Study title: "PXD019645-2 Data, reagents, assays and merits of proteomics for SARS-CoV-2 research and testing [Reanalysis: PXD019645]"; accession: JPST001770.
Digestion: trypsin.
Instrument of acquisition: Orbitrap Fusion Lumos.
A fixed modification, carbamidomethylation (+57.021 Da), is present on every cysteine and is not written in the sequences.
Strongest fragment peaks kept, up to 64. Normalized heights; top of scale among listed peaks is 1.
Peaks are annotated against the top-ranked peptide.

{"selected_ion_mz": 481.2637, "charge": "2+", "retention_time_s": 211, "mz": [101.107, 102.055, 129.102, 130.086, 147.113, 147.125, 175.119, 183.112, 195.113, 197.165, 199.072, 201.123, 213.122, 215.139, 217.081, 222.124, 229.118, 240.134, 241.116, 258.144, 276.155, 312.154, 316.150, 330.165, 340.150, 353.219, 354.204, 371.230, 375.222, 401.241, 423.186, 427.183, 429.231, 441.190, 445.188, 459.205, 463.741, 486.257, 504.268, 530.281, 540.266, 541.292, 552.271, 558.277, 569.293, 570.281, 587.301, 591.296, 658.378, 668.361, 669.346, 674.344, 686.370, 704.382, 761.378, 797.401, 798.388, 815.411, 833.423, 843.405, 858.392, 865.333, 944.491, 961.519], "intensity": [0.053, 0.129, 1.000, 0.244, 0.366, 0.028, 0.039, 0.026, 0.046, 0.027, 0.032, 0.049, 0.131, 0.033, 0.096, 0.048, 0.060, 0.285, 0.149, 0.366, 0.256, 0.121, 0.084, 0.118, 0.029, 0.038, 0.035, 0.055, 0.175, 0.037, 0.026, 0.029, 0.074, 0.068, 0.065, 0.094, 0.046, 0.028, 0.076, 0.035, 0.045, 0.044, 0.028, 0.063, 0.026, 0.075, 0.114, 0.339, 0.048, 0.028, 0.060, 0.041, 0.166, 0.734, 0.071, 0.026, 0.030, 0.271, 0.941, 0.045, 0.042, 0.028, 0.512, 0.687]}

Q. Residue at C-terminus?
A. Lysine, i.e. K.

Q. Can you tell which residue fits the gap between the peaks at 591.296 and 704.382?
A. Gap 113.086: leucine or isoleucine (L/I), residue mass 113.084.

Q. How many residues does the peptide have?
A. Its length is 8 residues.

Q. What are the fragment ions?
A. 147.113 y1, 276.155 y2, 375.222 y3, 504.268 y4, 591.296 y5, 704.382 y6, 833.423 y7, 258.144 b2, 371.230 b3, 587.301 b5, 686.370 b6, 815.411 b7, 129.102 y1-H2O, 130.086 y1-NH3, 486.257 y4-H2O, 240.134 b2-H2O, 241.116 b2-NH3, 353.219 b3-H2O, 354.204 b3-NH3, 569.293 b5-H2O, 570.281 b5-NH3, 668.361 b6-H2O, 669.346 b6-NH3, 797.401 b7-H2O, 798.388 b7-NH3, 101.107 a1, 658.378 a6, 961.519 precursor, 183.112 int. LS-H2O, 199.072 int. SE-H2O, 201.123 int. LS, 217.081 int. SE, 229.118 int. EV, 312.154 int. ELS-H2O, 316.150 int. SEV, 330.165 int. ELS, 429.231 int. LSEV, 459.205 int. ELSE, 102.055 imm E

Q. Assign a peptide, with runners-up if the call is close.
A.
1. KELSEVEK, probability 99%

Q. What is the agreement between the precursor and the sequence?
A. Calculated m/z: 481.2637; error: +0.1 ppm.

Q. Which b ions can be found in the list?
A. b2, b3, b5, b6 and b7.

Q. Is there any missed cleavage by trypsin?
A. 1, located after K1.

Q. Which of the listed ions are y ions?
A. y1, y2, y3, y4, y5, y6 and y7.